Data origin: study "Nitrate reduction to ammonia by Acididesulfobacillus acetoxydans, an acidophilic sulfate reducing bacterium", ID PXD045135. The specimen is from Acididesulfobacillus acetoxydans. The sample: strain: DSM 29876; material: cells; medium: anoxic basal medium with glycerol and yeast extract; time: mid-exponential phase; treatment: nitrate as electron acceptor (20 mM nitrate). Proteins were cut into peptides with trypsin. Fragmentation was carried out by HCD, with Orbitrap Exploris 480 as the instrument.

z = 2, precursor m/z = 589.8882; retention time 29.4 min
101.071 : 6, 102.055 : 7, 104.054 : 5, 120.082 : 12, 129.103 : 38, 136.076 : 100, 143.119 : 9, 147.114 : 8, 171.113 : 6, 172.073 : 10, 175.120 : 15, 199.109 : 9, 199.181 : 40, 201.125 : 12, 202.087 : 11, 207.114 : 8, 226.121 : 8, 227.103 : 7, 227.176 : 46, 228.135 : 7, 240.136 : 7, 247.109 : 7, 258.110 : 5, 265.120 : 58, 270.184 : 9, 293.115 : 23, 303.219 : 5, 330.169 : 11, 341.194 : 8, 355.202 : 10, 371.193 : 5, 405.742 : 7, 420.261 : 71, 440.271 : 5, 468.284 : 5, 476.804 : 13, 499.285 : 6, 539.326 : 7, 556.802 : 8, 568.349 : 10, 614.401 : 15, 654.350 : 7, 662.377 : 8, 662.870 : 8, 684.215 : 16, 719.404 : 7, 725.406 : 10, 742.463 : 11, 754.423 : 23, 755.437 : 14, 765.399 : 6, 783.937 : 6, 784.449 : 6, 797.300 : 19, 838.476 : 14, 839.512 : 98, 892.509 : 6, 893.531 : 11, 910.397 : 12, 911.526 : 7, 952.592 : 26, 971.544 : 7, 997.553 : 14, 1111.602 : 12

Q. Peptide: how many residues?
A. A total of 10 residues.

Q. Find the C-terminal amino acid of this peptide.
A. It is arginine (R).

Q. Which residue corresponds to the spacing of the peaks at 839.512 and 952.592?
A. The peaks are 113.080 apart, matching leucine or isoleucine (L/I) with residue mass 113.084.

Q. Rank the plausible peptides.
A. LILPQVQVIR, probability 0.99

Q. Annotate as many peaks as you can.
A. 101.071 -> imm(Q) | 175.120 -> y1 | 199.181 -> a2 | 227.176 -> b2 | 420.261 -> y7++ | 468.284 -> y8-NH3++ | 476.804 -> y8++ | 614.401 -> y5 | 742.463 -> y6 | 839.512 -> y7 | 952.592 -> y8

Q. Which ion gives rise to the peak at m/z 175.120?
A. You are looking at y1 at m/z 175.120, which corresponds to the last residue (R), charge 1+.

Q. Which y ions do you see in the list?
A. y1, y5, y6, y7 and y8.